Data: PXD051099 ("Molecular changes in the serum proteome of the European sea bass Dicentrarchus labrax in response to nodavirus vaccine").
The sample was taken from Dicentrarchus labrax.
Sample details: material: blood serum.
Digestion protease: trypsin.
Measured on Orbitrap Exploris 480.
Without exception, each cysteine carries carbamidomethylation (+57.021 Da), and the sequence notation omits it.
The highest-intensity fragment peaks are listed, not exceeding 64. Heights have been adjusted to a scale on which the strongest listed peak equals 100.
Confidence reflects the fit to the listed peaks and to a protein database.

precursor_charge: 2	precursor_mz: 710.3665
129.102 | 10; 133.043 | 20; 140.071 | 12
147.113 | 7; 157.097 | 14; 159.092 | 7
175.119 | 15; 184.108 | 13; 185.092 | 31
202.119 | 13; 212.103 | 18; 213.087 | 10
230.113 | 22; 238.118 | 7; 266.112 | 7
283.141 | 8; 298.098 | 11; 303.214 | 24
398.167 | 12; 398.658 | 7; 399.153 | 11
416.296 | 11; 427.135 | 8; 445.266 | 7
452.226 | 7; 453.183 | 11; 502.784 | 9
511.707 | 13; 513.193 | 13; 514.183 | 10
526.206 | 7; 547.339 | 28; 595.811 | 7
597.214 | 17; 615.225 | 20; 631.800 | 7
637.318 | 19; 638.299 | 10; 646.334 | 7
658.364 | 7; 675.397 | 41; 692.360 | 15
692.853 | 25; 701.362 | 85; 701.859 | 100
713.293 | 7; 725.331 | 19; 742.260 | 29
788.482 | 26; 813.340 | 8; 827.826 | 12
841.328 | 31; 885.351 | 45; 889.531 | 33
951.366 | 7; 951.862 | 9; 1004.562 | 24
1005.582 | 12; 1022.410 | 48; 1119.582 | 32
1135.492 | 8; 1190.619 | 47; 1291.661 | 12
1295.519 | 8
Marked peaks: 147.113 y1 +K | 303.214 y2 +R | 416.296 y3 +I | 547.339 y4 +M | 675.397 y5 +Q | 788.482 y6 +L | 889.531 y7 +T | 445.266 y7²⁺ | 1004.562 y8 +D | 502.784 y8²⁺ | 1119.582 y9 +D | 1190.619 y10 +A | 595.811 y10²⁺ | 1291.661 y11 +T | 646.334 y11²⁺ | 230.113 b2 +QT | 637.318 b11²⁺ | 129.102 y1-H2O | 658.364 y5-NH3 | 212.103 b2-H2O | 213.087 b2-NH3 | 283.141 b3-H2O | 398.167 b4-H2O | 399.153 b4-NH3 | 513.193 b5-H2O | 514.183 b5-NH3 | 615.225 b6-NH3 | 202.119 a2 | 701.362 parent-H2O²⁺ | 701.859 parent-NH3²⁺
Match: QTADDTLQMIRK, probability 0.99
Mods: none | Monoisotopic mass: 1418.7188 Da | Mass error: -0.2 ppm | Observed mass: 1418.718 Da | Cleavage: one end was not made by the enzyme | Order taken from the database: none